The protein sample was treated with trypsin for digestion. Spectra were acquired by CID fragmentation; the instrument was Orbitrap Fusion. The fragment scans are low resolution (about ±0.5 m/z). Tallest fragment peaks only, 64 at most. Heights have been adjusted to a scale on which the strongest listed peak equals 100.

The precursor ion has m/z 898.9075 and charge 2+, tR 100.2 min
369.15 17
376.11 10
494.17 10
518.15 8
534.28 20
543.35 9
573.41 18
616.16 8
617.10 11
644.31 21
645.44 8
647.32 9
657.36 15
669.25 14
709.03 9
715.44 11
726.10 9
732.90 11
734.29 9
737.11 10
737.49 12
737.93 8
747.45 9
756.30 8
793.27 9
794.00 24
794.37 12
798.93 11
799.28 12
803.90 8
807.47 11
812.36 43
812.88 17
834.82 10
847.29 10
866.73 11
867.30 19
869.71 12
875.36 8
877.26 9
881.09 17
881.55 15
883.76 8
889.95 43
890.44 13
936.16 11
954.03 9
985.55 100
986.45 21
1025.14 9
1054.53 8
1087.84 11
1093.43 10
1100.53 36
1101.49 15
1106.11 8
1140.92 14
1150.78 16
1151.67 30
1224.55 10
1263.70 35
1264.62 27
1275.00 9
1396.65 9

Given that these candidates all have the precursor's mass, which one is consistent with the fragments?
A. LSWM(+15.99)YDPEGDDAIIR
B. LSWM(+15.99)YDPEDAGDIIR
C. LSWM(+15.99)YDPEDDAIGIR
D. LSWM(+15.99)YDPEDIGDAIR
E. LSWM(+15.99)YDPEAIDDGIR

B - LSWM(+15.99)YDPEDAGDIIR. The number of matched b and y ions is 7 for A, 10 for B, 7 for C, 7 for D and 6 for E.

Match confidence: 99%
Interpreted peaks:
- 369.15: b3-H2O+
- 534.28: b4+
- 573.41: y5+
- 644.31: y6+
- 645.44: y6+ M+1
- 669.25: a5+
- 794.37: b6-H2O+
- 798.93: y13++
- 812.36: b6+
- 889.95: p-H2O++
- 985.55: y9+
- 986.45: y9+ M+1
- 1100.53: y10+
- 1101.49: y10+ M+1
- 1224.55: b10+
- 1263.70: y11+
- 1264.62: y11+ M+1
- 1396.65: b12+